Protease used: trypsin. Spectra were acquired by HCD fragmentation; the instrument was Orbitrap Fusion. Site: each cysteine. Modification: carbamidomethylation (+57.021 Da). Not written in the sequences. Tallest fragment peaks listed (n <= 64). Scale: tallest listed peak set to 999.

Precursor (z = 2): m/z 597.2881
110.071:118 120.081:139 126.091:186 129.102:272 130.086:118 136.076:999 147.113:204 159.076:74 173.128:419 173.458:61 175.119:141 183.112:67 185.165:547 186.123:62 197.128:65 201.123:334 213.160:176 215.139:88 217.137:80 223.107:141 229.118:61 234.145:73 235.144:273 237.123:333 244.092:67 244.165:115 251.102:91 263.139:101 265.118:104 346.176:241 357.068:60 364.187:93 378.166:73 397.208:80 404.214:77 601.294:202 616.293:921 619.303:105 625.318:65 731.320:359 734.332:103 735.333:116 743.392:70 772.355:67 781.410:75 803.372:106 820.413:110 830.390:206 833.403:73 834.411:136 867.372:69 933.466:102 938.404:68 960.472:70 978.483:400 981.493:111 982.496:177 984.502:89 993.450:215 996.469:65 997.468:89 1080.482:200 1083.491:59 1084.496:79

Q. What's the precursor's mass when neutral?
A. 1192.562 Da = 2 × (m/z − 1.00728).

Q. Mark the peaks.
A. {"147.113": "y1", "404.214": "y3", "616.293": "y5", "731.320": "y6", "830.390": "y7", "993.450": "y8", "1080.482": "y9", "201.123": "b2", "364.187": "b3", "129.102": "y1-H2O", "130.086": "y1-NH3", "183.112": "b2-H2O", "346.176": "b3-H2O", "772.355": "b7-H2O", "173.128": "a2", "223.107": "int(SY-CO)", "235.144": "int(YV-CO)", "244.092": "int(DQ)", "251.102": "int(SY)", "263.139": "int(YV)", "378.166": "int(YVD)", "136.076": "Imm-Y"}

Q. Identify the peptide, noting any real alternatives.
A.
1. LSYVDPDQEK, very strong, 99%

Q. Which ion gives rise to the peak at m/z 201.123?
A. The signal at m/z 201.123 corresponds to b2, namely the first 2 residues (LS), charge 1+.

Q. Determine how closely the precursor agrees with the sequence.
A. The calculated value is m/z 597.2879, and the resulting error is +0.4 ppm.